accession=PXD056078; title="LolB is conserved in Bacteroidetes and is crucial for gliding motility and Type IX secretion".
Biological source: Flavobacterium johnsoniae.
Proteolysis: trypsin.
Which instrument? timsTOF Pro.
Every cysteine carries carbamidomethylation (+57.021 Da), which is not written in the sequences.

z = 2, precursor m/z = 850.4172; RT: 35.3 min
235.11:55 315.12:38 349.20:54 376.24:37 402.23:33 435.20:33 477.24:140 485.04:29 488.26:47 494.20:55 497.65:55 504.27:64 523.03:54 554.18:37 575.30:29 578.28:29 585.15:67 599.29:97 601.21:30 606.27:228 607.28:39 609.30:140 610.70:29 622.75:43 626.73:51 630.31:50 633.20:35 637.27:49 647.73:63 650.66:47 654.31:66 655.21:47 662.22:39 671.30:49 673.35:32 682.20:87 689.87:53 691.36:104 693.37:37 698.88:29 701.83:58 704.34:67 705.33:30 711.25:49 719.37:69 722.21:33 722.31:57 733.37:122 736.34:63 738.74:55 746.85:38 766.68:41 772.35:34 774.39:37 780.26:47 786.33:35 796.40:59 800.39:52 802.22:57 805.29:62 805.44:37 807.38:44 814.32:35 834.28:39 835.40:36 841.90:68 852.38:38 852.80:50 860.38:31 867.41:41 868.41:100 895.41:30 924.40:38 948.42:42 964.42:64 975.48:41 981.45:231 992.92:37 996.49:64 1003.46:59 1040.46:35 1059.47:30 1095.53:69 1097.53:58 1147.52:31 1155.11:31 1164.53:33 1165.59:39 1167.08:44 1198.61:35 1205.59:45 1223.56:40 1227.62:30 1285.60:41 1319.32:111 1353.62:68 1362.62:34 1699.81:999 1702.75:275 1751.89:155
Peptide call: YAIEEINYEAEVEK
Certainty: 0.90
Other possibilities: -
Modifications: none; Formula: C76H114N16O28; Theoretical neutral mass: 1698.7988 Da; Precursor error: +12.3 ppm; Bonds covered: 8 of 13; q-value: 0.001; Protein match: Probable ATP-binding protein YbiT (SAMN05444388_10387, A0A1M7DXQ5); Position in protein: 132-145; Organism: Flavobacterium johnsoniae; Termini: one end was not made by the enzyme; Residues whose order the peaks leave open: Y1-A2, I3-E4, E11-K14
Interpreted peaks: 235.11 (b2) | 477.24 (b4) | 504.27 (y4) | 575.30 (y5) | 578.28 (a5) | 606.27 (b5) | 704.34 (y6) | 719.37 (b6) | 733.37 (y12²⁺) | 841.90 (prec-NH3²⁺) | 867.41 (y7) | 964.42 (y8-NH3) | 981.45 (y8) | 996.49 (b8) | 1205.59 (y10-H2O) | 1223.56 (y10) | 1699.81 (prec)